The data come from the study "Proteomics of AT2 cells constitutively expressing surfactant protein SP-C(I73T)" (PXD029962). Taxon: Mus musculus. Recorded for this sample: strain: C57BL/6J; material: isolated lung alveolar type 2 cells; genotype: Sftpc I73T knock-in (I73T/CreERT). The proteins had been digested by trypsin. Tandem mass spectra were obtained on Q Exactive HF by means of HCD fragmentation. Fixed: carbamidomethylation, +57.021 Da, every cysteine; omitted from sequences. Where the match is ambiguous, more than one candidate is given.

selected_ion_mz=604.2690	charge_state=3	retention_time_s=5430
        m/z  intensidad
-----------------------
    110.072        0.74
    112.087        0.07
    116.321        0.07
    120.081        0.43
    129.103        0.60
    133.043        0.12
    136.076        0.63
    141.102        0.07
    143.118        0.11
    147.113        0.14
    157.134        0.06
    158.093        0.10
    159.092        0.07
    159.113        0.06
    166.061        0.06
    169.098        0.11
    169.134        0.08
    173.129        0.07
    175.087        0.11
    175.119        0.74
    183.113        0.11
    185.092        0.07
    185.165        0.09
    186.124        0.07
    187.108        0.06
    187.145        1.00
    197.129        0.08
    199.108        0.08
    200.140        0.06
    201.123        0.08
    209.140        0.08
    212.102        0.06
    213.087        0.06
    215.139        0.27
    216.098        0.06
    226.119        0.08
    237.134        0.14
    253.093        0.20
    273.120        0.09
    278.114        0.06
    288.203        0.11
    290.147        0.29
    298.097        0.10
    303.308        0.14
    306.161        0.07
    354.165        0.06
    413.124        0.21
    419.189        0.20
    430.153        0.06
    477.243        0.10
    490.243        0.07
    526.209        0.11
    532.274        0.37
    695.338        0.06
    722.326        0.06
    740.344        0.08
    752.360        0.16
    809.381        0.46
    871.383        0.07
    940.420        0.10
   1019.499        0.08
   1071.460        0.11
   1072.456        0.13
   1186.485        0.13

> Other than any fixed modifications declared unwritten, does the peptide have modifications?
Negative.

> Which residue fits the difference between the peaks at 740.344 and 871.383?
The step is 131.039; methionine (M) has residue mass 131.040 and matches it.

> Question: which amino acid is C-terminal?
Residue: arginine (R).

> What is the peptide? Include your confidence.
TLLCHDMMGGYLEDR
Reliability: very strong, 99%
Also possible: -

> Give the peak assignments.
187.145 -> a2 | 110.072 -> immonium H | 175.119 -> y1 | 136.076 -> immonium Y | 809.381 -> y7 | 532.274 -> y4 | 290.147 -> y2 | 215.139 -> b2 | 413.124 -> internal-CHD | 253.093 -> internal-HD | 419.189 -> y3 | 752.360 -> y6 | 1186.485 -> y10 | 1072.456 -> y9 iso1 | 133.043 -> immonium C(cam) | 1071.460 -> y9 | 526.209 -> internal-LCHD | 298.097 -> internal-CH | 940.420 -> y8 | 158.093 -> y1-NH3 | 273.120 -> y2-NH3 | 740.344 -> b6 | 197.129 -> b2-H2O | 871.383 -> b7 | 112.087 -> immonium R-NH3 | 695.338 -> y5 | 278.114 -> internal-GGY | 722.326 -> b6-H2O

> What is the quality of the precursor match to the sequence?
The theoretical value, m/z 604.2689, yields a relative error of +0.2 ppm.

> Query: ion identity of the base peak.
m/z: 187.145 | Ion: a2 | Description: the first 2 residues (TL), charge 1+, minus CO

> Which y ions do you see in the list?
y1, y2, y3, y4, y5, y6, y7, y8, y9 and y10.